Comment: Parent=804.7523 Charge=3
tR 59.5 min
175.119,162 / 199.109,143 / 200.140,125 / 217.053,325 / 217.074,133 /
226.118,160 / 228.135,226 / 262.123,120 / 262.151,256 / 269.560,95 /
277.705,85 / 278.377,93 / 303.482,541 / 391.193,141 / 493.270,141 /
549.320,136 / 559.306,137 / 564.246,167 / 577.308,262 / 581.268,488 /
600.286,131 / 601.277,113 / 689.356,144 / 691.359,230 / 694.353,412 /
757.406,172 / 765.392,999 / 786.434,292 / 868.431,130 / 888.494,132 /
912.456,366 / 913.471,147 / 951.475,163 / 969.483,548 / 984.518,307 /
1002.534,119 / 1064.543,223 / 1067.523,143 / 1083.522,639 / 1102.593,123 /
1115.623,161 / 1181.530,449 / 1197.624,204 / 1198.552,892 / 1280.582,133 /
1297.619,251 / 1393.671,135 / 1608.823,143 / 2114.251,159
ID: INPQHTIPTLVDNGFALW[+3.9949]ESR [high]
Modifications: oxidation to kynurenine on W18
Molecular formula: C108H166N30O33
Calculated monoisotopic mass: 2411.2234 Da
Precursor mass error: +4.9 ppm
Intensity explained: 69%
Bond coverage: 14 of 20
Order not shown by the fragments: I1-N2, P3-T6, I7-T9
What each peak is: [(765.392, "y6"), (1198.552, "y10"), (1083.522, "y9"), (969.483, "y8"), (581.268, "y4"), (1181.530, "y10-NH3"), (694.353, "y5"), (912.456, "y7"), (984.518, "b9-H2O"), (786.434, "b7-H2O"), (577.308, "internal PQHTI"), (262.151, "y2"), (1297.619, "y11"), (691.359, "b6"), (228.135, "b2"), (564.246, "y4-NH3"), (951.475, "y8-H2O"), (175.119, "y1"), (1115.623, "b10"), (226.118, "internal PQ"), (199.109, "internal PT"), (391.193, "y3"), (1393.671, "y12-NH3"), (1280.582, "y11-NH3"), (200.140, "a2"), (1002.534, "b9")]

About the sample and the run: Sample species: Drosophila melanogaster. The sample was digested using trypsin. The mass spectrometer used was Q Exactive HF, with HCD as the fragmentation method.